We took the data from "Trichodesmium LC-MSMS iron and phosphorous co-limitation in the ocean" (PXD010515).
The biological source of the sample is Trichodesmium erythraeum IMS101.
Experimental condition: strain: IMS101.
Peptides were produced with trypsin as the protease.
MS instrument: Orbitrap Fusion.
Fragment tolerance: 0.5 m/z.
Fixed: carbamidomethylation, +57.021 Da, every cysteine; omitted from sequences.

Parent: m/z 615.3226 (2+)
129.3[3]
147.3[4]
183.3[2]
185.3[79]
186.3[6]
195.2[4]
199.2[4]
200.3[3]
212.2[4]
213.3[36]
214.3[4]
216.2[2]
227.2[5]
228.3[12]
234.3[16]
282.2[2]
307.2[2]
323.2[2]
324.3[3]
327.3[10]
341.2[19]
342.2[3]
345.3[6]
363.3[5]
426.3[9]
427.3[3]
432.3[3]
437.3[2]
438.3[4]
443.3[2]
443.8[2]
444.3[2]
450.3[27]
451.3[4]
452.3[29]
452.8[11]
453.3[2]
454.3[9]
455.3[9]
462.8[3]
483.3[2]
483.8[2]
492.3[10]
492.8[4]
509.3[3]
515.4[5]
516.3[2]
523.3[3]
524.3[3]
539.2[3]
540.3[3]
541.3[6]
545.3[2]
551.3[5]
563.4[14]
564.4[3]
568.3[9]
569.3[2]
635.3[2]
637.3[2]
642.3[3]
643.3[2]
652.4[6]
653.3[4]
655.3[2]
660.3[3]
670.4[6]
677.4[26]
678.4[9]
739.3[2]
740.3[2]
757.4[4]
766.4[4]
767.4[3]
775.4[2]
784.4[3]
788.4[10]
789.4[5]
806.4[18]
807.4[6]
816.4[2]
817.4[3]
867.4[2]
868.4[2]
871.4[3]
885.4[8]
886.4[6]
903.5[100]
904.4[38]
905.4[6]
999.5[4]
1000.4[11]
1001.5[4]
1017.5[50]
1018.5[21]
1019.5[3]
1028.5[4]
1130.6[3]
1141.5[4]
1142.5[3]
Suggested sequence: VINPENLSESK
Certainty: 99%
Mods: none | Molecular formula: C52H88N14O20 | Error: +0.6 ppm | Backbone bonds with an ion: 10 of 10 | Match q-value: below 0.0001 | Protein match: ATP synthase subunit beta (atpD, Q10Z38) | Residues: 211-221 | Protein's organism: Trichodesmium erythraeum | Measured neutral mass: 1228.631 Da
Assignments:
903.5  y8
185.3  a2
1017.5  y9
904.4  y8 iso1
213.3  b2
452.3  y8++
450.3  y4
677.4  y6
1018.5  y9 iso1
806.4  y7
234.3  y2
563.4  y5
1000.4  y9-NH3
327.3  b3
788.4  y7-H2O
678.4  y6 iso1
345.3  y3-H2O
807.4  y7 iso1
363.3  y3
1001.5  y9-NH3 iso1
451.3  y4 iso1
195.2  b2-H2O
147.3  y1
660.3  y6-NH3
1130.6  y10
432.3  y4-H2O
564.4  y5 iso1
216.2  y2-H2O
867.4  b8
545.3  y5-H2O